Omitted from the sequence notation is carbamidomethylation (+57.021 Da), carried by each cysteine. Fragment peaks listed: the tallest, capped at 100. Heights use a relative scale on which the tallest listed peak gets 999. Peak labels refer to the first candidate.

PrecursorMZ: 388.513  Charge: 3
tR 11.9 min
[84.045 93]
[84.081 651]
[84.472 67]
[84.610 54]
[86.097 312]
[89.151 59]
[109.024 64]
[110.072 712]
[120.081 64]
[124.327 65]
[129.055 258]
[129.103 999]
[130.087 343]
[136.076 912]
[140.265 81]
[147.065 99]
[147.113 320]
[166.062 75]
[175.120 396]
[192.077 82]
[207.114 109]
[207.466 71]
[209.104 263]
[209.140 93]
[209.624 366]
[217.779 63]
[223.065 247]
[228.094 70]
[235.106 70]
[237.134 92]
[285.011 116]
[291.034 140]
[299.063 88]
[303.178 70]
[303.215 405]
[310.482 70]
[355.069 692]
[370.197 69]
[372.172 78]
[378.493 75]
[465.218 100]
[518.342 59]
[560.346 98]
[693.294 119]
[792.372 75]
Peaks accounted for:
imm(K-NH3)	84.081
imm(H)	110.072
imm(Y)	136.076
y1	175.120
a2	207.114
y3++	209.624
b2	235.106
y2	303.215
y7+++	310.482
b3	372.172
y7++	465.218
y5	693.294
y6	792.372
Plausible peptides:
1) YAHVCDDKR [0.99]
Modifications: only the fixed ones; Calculated monoisotopic mass: 1162.5189 Da; Intensity explained: 43%; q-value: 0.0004

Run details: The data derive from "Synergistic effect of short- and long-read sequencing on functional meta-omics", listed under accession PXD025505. The digesting enzyme was trypsin. Note that the instrument was Q Exactive HF.